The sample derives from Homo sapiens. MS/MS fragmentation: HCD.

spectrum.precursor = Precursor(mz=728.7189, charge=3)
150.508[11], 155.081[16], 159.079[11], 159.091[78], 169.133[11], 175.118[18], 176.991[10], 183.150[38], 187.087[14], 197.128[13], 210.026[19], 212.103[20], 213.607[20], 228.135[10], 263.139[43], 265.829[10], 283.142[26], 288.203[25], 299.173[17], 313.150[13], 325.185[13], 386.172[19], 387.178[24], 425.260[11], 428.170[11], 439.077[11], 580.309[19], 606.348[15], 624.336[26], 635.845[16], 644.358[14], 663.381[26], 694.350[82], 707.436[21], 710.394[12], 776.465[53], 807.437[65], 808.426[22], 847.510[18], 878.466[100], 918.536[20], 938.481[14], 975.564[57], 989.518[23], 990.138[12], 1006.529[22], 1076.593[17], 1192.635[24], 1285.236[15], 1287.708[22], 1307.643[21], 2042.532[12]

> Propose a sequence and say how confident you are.
* GTPLPANILDWQALNYEIR, 99%

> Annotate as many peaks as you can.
{"878.466": "y7", "694.350": "y5", "159.091": "W immonium", "807.437": "y6", "624.336": "PANILD internal", "283.142": "PAN internal", "288.203": "y2", "989.518": "y8-NH3", "1006.529": "y8", "1307.643": "y10", "580.309": "y4", "175.118": "y1", "299.173": "ANI internal", "159.079": "b2", "228.135": "a3"}

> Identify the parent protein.
Serum amyloid P-component (APCS, P02743), residues 194 to 212.

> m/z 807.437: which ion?
m/z: 807.437 | Ion: y6 | Description: the last 6 residues (LNYEIR), charge 1+

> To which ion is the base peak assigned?
m/z 878.466 is due to y7, that is, the last 7 residues (ALNYEIR), charge 1+.

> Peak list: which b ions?
b2.